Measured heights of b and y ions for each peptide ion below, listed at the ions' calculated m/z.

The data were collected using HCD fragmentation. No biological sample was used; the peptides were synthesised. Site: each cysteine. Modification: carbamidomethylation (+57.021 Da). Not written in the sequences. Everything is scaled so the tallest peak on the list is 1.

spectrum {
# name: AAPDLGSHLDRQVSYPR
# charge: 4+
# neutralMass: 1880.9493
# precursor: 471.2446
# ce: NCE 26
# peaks
> 143.081, int 0.13 = b2
> 175.119, int 0.01 = y1
> 272.172, int 0.01 = y2
> 424.227, int 0.03 = y10^3+
> 431.725, int 0.02 = b9^2+
> 435.235, int 0.01 = y3
> 453.251, int 0.04 = y7^2+
> 454.237, int 0.01 = b13^3+
> 472.244, int 0.05 = y12^3+
> 509.939, int 0.23 = y13^3+
> 510.765, int 0.07 = y8^2+
> 522.267, int 0.04 = y4
> 548.281, int 0.27 = y14^3+
> 567.307, int 0.13 = y9^2+
> 580.632, int 1.00 = y15^3+
> 604.311, int 0.03 = y16^3+
> 621.336, int 0.01 = y5
> 635.836, int 0.06 = y10^2+
> 679.352, int 0.05 = y11^2+
> 707.863, int 0.24 = y12^2+
> 749.394, int 0.01 = y6
> 764.405, int 0.18 = y13^2+
> 821.918, int 0.17 = y14^2+
}

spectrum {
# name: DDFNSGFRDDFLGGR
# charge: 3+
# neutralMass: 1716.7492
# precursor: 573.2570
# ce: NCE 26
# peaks
> 175.119, int 0.01 = y1
> 201.627, int 0.01 = y4^2+
> 231.061, int 0.21 = b2
> 232.140, int 0.01 = y2
> 275.161, int 0.01 = y5^2+
> 289.162, int 0.13 = y3
> 378.130, int 0.05 = b3
> 402.246, int 0.09 = y4
> 468.238, int 0.07 = y8^2+
> 492.173, int 0.03 = b4
> 541.773, int 0.07 = y9^2+
> 549.314, int 0.07 = y5
> 570.283, int 0.35 = y10^2+
> 579.205, int 0.02 = b5
> 613.799, int 0.69 = y11^2+
> 664.341, int 0.02 = y6
> 670.821, int 1.00 = y12^2+
> 744.355, int 0.79 = y13^2+
> 779.368, int 0.02 = y7
> 801.868, int 0.04 = y14^2+
> 939.396, int 0.02 = b8
> 1169.449, int 0.01 = b10
> 1316.518, int 0.01 = b11
}

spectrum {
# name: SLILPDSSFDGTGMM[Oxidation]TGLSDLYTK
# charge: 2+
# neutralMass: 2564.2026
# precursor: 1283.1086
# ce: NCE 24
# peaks
> 147.113, int 0.01 = y1
> 201.123, int 0.15 = b2
> 248.160, int 0.09 = y2
> 314.207, int 0.75 = b3
> 411.224, int 0.09 = y3
> 427.292, int 0.20 = b4
> 524.308, int 0.08 = y4
> 524.344, int 0.02 = b5
> 639.335, int 0.03 = y5
> 726.367, int 0.11 = y6
> 813.435, int 0.02 = b8
> 896.472, int 0.07 = y8
> 963.927, int 0.02 = y18^2+
> 997.520, int 0.07 = y9
> 1069.966, int 1.00 = y20^2+
> 1075.531, int 0.04 = b10
> 1126.509, int 0.55 = y21^2+
> 1144.555, int 0.04 = y10
> 1183.051, int 0.06 = y22^2+
> 1233.600, int 0.05 = b12
> 1275.596, int 0.03 = y11
> 1332.617, int 0.13 = y12
> 1433.665, int 0.03 = y13
> 1490.687, int 0.14 = y14
> 1568.697, int 0.03 = b15
> 1605.714, int 0.08 = y15
> 1752.782, int 0.04 = y16
> 1839.814, int 0.04 = y17
> 1839.850, int 0.04 = b18
> 1926.846, int 0.04 = y18
> 1926.882, int 0.04 = b19
}

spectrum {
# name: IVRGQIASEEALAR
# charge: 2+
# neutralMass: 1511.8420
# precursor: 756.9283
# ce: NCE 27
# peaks
> 175.119, int 1.00 = y1
> 213.160, int 0.20 = b2
> 246.156, int 0.15 = y2
> 369.261, int 0.59 = b3
> 426.282, int 0.10 = b4
> 430.277, int 0.91 = y4
> 542.293, int 0.32 = b10^2+
> 559.320, int 0.43 = y5
> 577.812, int 0.33 = b11^2+
> 634.354, int 0.09 = b12^2+
> 650.852, int 0.22 = y12^2+
> 667.425, int 0.11 = b6
> 669.872, int 0.15 = b13^2+
> 700.386, int 0.10 = y13^2+
> 738.462, int 0.20 = b7
> 775.394, int 0.20 = y7
> 846.432, int 0.38 = y8
> 954.537, int 0.46 = b9
> 959.516, int 0.28 = y9
> 1083.579, int 0.56 = b10
> 1144.596, int 0.65 = y11
> 1154.616, int 0.31 = b11
> 1267.700, int 0.10 = b12
> 1338.738, int 0.41 = b13
}